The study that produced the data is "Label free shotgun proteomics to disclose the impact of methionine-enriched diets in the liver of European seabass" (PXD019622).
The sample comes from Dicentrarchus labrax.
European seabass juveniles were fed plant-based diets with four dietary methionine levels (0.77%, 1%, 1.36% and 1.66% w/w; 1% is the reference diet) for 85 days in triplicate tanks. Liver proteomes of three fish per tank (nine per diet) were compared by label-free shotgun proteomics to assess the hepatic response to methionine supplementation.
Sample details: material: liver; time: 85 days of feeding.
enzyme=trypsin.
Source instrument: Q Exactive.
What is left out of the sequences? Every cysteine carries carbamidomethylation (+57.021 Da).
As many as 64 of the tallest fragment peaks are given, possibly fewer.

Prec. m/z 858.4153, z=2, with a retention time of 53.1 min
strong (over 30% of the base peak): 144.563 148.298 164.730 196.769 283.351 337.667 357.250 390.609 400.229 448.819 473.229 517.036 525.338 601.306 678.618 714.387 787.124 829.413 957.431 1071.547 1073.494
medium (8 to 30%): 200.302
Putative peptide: LNQSDSIEDINSPAGR
How sure: 0.90
Mods: none
Chemical formula: C69H114N22O29
Theoretical neutral mass: 1714.8122 Da
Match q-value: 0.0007
Protein match: Protein Hook homolog 3 (hook3, A0A8C4EG46)
Measured neutral mass: 1714.816 Da
Stretches of unproven order: L1-S6, I7-E8, N11-S12, P13-R16
Fragment annotation: {"400.23": "y4", "601.31": "y6", "714.39": "y7", "829.41": "y8", "1071.55": "y10"}